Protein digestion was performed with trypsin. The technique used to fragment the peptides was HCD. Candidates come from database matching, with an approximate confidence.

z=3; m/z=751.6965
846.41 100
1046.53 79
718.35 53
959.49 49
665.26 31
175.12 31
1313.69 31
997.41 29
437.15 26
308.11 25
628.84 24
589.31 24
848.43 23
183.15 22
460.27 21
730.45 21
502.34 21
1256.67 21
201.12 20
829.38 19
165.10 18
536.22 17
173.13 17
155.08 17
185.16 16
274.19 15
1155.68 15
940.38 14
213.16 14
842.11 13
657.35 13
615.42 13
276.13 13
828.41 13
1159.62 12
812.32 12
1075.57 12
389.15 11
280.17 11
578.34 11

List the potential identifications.
FC[Carbamidomethyl]EVEFQGPLSIQEEWVR (confident)

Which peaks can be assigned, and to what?
155.08 (internal-GP) | 173.13 (internal-LS-CO) | 175.12 (y1) | 201.12 (internal-LS) | 274.19 (y2) | 276.13 (internal-FQ) | 308.11 (b2) | 389.15 (internal-C[Carbamidomethyl]EV) | 437.15 (b3) | 460.27 (y3) | 536.22 (b4) | 589.31 (y4) | 628.84 (y10(2+)) | 657.35 (y11(2+)) | 665.26 (b5) | 718.35 (y5) | 829.38 (y6-NH3) | 846.41 (y6) | 940.38 (b7) | 959.49 (y7) | 997.41 (b8) | 1046.53 (y8) | 1159.62 (y9) | 1256.67 (y10) | 1313.69 (y11)

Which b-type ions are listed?
b2, b3, b4, b5, b7 and b8.

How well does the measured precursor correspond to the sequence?
The calculated value is m/z 751.6930, and the resulting error is +4.6 ppm.